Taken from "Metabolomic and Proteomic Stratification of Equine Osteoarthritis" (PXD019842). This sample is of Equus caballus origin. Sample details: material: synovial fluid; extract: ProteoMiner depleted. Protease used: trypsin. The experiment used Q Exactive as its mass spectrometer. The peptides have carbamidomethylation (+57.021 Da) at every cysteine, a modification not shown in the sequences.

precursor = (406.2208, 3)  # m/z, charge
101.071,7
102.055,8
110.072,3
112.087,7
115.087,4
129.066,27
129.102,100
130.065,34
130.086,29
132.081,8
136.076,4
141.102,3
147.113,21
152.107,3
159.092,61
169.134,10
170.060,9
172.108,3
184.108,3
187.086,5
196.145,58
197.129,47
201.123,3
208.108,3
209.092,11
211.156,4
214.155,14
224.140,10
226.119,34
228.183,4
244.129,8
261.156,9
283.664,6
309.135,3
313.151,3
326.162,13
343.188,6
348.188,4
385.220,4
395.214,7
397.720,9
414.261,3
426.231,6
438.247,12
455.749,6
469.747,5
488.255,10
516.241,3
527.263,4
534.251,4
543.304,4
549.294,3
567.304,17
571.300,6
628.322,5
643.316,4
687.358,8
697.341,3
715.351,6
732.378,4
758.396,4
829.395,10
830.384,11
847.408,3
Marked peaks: 147.11: y1 +K, 261.16: y2 +N, 348.19: y3 +S, 534.25: y5 +EG, 395.21: y7++ +RV, 488.26: y8++ +W, 129.10: y1-H2O, 130.09: y1-NH3, 244.13: y2-NH3, 516.24: y5-H2O, 224.14: b2-H2O, 567.30: b4-NH3, 283.66: b4-H2O++, 397.72: b6-H2O++, 426.23: b7-H2O++, 469.75: b8-H2O++, 527.26: b9-NH3++, 101.07: a1, 214.16: a2, 385.22: internal RVE, 571.30: internal WRVE, 102.06: imm. E, 112.09: imm. R-NH3, 159.09: imm. W
Sequence: QIWRVEGSNK
Est. probability: 99%
Modifications: none | Molecular formula: C53H85N17O16 | Calculated monoisotopic mass: 1215.6360 Da | Precursor error: +3.7 ppm | Cleavages seen: 6 of 9 | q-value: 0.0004 | Source protein: Gelsolin (GSN, Q28372) | Location: 397-406 | Protein's organism: Equus caballus | Order taken from the database: Q1-I2, R4-V5, E6-G7